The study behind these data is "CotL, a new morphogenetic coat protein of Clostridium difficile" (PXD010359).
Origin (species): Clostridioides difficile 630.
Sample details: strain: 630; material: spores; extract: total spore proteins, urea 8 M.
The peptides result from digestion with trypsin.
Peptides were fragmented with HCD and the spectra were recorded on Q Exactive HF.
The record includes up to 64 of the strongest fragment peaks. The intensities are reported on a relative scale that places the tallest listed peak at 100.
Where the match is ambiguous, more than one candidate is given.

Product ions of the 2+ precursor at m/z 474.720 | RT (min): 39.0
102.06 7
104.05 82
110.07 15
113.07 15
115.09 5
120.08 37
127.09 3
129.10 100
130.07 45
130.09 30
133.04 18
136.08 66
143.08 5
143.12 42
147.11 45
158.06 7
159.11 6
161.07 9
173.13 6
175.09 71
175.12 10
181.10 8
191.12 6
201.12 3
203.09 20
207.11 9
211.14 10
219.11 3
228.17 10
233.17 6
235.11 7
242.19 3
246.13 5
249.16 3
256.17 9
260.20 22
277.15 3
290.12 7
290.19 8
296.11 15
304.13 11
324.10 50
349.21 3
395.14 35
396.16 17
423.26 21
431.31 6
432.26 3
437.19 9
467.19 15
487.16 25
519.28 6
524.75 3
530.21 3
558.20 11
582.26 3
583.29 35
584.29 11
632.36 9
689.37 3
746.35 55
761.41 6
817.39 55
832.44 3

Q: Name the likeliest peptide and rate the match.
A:
1. MAYC[Carbamidomethyl]YIK (99%)

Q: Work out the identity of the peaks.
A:
147.11: y1
260.20: y2
423.26: y3
583.29: y4
746.35: y5
817.39: y6
203.09: b2
129.10: y1-H2O
130.09: y1-NH3
242.19: y2-H2O
175.09: a2
207.11: int. AY-CO
235.11: int. AY
249.16: int. YI-CO
277.15: int. YI
296.11: int. YC[Carbamidomethyl]-CO
324.10: int. YC[Carbamidomethyl]
395.14: int. AYC[Carbamidomethyl]
437.19: int. C[Carbamidomethyl]YI
487.16: int. YC[Carbamidomethyl]Y
558.20: int. AYC[Carbamidomethyl]Y
104.05: immonium M
133.04: immonium C(cam)
136.08: immonium Y

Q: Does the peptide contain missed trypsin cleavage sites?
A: Count: 0.

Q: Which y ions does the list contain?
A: y1, y2, y3, y4, y5 and y6.

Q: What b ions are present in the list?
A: b2.